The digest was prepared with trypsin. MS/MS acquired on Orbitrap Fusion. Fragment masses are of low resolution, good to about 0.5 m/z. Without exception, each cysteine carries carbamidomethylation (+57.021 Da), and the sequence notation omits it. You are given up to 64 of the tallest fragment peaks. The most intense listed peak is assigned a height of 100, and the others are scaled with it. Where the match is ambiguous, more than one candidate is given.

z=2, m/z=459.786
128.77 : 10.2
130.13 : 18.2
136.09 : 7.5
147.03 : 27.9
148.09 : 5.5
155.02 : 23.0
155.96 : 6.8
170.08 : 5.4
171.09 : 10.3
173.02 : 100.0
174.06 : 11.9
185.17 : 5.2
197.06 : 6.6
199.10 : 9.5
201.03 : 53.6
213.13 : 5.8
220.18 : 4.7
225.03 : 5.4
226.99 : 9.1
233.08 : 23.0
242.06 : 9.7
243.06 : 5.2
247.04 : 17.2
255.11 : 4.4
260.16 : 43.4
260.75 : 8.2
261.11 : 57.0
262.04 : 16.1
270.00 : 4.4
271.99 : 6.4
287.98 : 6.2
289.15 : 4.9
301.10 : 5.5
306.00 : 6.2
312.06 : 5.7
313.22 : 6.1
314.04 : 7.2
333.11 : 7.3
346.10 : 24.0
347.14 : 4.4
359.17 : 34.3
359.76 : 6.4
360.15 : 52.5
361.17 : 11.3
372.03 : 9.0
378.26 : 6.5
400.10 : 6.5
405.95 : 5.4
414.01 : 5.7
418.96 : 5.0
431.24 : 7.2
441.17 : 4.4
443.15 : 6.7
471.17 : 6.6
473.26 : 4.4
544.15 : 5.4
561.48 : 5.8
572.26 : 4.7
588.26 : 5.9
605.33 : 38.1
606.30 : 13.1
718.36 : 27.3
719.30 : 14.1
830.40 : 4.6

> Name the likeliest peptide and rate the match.
AELFVVLK, high, 99%

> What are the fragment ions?
147.03 y1, 173.02 a2, 201.03 b2, 242.06 y2-H2O, 260.16 y2, 314.04 b3, 359.17 y3, 360.15 y6^2+, 443.15 b4-H2O, 588.26 y5-NH3, 605.33 y5, 606.30 y5 isotope, 718.36 y6, 719.30 y6 isotope, 830.40 y7-NH3

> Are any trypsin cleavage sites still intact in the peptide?
No.

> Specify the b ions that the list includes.
b2 and b3.